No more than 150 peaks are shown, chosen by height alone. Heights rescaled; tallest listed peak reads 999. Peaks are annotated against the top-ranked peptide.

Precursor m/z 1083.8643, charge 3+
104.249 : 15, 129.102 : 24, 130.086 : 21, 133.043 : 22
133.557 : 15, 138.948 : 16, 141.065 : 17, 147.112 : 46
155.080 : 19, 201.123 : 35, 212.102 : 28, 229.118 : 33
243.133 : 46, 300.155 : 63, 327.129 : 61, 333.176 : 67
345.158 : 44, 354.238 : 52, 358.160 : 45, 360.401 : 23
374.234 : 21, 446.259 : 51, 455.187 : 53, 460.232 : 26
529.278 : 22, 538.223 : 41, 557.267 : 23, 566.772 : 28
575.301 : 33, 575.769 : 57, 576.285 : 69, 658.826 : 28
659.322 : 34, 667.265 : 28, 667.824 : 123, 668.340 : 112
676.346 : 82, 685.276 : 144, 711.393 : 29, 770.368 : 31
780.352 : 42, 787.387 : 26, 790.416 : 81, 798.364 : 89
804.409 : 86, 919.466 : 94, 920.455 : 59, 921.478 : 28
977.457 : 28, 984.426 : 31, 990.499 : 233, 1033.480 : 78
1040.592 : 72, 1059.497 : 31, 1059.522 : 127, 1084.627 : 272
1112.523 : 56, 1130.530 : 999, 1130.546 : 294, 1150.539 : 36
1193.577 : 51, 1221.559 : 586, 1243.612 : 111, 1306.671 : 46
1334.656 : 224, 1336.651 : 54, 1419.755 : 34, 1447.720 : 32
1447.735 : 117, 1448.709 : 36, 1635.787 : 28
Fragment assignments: 147.112 [y1], 333.176 [y3], 446.259 [y4], 575.301 [y5], 676.346 [y6], 804.409 [y7], 1033.480 [y10], 1130.530 [y11], 1243.612 [y12], 1130.546 [y21(2+)], 576.285 [b4], 790.416 [b6], 919.466 [b7], 460.232 [b7(2+)], 990.499 [b8], 1150.539 [b9], 575.769 [b9(2+)], 1221.559 [b10], 1334.656 [b11], 667.824 [b11(2+)], 1447.735 [b12], 129.102 [y1-H2O], 130.086 [y1-NH3], 787.387 [y7-NH3], 1112.523 [y11-H2O], 659.322 [b5-H2O], 566.772 [b9-H2O(2+)], 658.826 [b11-H2O(2+)], 1193.577 [a10], 155.080 [PG internal], 201.123 [DL-CO internal], 212.102 [PGG internal], 229.118 [DL internal], 243.133 [LE internal], 300.155 [LAD internal], 327.129 [PGGD internal], 345.158 [C(+57.02)AL internal], 358.160 [DLE internal], 455.187 [PGGDQ internal], 133.043 [imm(C(cam))]
Candidate: RYQQTLEAC(+57.02)ALLADLEMLPGGDQTEIGEK
Match confidence: high
Runners-up: none
Modifications: carbamidomethylation on C9; Mass error: +0.5 ppm; Explained intensity: 72%; Bond coverage: 17 of 28; Measured neutral mass: 3248.571 Da; Order not shown by the fragments: R1-Q4, T5-L6, A13-M17, G20-D22, G27-E28

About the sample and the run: The sample: material: cells. The peptides result from digestion with trypsin. Note that the instrument was Orbitrap Fusion Lumos.